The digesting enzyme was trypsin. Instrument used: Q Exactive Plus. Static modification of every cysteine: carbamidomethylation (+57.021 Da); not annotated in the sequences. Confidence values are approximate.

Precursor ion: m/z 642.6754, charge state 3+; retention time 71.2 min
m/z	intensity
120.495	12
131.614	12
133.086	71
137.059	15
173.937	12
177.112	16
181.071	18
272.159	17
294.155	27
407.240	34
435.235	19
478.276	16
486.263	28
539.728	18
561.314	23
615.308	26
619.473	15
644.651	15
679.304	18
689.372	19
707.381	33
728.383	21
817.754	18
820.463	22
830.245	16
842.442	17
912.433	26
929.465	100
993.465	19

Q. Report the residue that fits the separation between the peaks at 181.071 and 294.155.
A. Difference 113.084, in line with leucine or isoleucine (L/I) (residue mass 113.084).

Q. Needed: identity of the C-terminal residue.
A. Residue: arginine (R).

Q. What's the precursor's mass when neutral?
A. Take the m/z, subtract 1.00728, multiply what remains by 3, and you get 1925.004 Da.

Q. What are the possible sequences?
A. [Carbamyl]-HLIATQLLSNLEDIM[Oxidation]R (prob. 85%)

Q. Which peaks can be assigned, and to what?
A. b1 at 181.071, b2 at 294.155, b3 at 407.240, y3 at 435.235, b4 at 478.276, y4-CH4SO at 486.263, b5-H2O at 561.314, y5-CH4SO at 615.308, y5 at 679.304, b6-H2O at 689.372, b6 at 707.381, b7 at 820.463, y8-CH4SO at 929.465, y8 at 993.465